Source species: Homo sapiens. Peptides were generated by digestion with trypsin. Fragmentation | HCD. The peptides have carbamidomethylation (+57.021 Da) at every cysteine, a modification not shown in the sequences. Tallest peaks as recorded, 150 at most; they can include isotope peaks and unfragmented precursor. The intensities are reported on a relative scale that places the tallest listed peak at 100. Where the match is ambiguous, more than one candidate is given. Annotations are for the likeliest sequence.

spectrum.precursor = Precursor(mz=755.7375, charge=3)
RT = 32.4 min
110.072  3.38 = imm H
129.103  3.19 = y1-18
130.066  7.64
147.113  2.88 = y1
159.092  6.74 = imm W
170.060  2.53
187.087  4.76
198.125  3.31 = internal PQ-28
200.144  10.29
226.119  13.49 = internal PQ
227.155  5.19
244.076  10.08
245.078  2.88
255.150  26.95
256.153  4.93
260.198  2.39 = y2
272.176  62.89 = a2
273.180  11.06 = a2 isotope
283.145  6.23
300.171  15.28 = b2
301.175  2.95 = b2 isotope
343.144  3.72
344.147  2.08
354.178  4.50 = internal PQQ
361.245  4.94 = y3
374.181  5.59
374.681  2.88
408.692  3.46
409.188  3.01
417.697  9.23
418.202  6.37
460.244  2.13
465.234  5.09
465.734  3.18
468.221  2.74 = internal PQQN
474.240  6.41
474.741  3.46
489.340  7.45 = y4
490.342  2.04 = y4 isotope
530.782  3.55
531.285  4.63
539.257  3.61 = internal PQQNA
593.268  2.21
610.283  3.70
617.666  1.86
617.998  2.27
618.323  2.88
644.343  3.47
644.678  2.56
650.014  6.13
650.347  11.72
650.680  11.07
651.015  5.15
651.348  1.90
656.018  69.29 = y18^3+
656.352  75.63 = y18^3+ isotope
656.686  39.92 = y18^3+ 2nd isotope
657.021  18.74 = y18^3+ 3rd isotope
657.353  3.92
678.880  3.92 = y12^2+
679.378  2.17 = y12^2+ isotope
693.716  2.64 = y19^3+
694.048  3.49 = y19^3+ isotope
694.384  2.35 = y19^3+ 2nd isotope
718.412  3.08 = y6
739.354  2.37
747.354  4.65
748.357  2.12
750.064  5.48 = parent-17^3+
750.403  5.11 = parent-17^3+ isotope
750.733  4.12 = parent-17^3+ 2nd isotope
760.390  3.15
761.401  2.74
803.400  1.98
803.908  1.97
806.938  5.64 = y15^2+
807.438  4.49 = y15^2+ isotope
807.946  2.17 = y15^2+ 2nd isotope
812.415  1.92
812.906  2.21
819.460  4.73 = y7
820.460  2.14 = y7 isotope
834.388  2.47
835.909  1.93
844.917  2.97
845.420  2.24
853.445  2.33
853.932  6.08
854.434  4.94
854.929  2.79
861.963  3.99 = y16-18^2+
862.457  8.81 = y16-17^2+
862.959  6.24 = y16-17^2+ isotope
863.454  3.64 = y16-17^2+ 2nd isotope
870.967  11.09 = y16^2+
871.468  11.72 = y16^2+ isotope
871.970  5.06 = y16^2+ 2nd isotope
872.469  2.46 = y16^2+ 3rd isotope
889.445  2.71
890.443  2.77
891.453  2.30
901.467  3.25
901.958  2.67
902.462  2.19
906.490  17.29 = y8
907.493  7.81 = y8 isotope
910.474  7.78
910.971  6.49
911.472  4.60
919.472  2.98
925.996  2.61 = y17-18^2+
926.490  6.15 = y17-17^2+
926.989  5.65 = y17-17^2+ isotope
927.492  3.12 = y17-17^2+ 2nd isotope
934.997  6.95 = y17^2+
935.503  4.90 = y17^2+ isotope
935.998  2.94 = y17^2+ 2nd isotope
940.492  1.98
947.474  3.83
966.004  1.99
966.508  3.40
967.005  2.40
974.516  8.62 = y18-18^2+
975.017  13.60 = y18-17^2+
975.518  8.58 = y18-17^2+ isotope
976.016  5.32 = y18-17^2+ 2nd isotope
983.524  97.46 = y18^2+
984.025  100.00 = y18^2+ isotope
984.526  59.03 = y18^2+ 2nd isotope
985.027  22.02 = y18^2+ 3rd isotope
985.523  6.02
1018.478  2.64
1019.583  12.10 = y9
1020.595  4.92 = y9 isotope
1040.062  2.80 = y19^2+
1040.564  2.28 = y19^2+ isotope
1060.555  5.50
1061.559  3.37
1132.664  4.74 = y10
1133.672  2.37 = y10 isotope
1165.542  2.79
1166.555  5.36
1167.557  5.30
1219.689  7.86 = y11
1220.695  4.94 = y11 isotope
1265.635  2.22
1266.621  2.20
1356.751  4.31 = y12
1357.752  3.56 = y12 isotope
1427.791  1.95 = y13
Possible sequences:
1) WLPQQNAAHSLLSTNDKTIK [almost certain]
Monoisotopic mass: 2264.1913 Da; Error: -0.3 ppm; Explained intensity: 72%; Cleavages seen: 17 of 19; Source protein: Serine/threonine-protein phosphatase 2A 55 kDa regulatory subunit B gamma isoform (PPP2R2C, Q9Y2T4); Protein's organism: Homo sapiens; Precursor neutral mass: 2264.191 Da; Order not shown by the fragments: N6-A7, N15-D16